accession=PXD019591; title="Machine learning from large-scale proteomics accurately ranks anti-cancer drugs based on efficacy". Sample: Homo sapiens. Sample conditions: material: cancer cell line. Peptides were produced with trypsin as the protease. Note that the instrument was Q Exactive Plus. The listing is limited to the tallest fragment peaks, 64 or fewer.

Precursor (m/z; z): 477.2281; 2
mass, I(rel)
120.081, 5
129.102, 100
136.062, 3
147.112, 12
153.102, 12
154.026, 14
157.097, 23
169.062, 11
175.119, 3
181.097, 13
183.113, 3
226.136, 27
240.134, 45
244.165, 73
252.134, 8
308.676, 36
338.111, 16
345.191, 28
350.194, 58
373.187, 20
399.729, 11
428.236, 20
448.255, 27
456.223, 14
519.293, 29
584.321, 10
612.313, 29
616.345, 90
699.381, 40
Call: GVT[Phospho]PAGFPK (0.99)
PTMs: phosphorylation on T3 | Source protein: Palladin (PALLD, Q8WX93) | Residues: 875-883
Annotation: {"immonium F": 120.081, "a2+": 129.102, "y1+": 147.112, "b2+": 157.097, "b3-H3PO4+": 240.134, "y2+": 244.165, "y6++": 308.676, "b3+": 338.111, "y7-H3PO4++": 350.194, "internal PAGF": 373.187, "y8-H3PO4++": 399.729, "precursor-H3PO4++": 428.236, "y4+": 448.255, "y5+": 519.293, "b7-H3PO4+": 612.313, "y6+": 616.345, "y7-H3PO4+": 699.381}